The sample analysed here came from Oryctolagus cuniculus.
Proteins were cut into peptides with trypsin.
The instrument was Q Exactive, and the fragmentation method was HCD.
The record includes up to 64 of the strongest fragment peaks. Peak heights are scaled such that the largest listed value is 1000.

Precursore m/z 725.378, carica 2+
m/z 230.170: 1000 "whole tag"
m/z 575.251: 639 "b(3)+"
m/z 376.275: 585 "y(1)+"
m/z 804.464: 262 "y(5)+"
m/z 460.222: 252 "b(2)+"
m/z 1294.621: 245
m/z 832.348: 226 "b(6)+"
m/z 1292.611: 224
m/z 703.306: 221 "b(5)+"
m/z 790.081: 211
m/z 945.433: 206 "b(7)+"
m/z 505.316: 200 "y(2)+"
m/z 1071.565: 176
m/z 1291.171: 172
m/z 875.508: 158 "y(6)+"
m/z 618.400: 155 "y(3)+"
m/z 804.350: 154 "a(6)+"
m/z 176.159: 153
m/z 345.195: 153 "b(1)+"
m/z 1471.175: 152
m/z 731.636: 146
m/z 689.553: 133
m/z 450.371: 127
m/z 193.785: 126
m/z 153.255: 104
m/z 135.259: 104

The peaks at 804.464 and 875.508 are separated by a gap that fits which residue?
The gap equals 71.044 and corresponds to alanine (A), which has a residue mass of 71.037.

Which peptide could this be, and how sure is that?
- (tmt)-DDDAGEIEK(tmt), 99%

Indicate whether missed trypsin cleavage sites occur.
None were missed.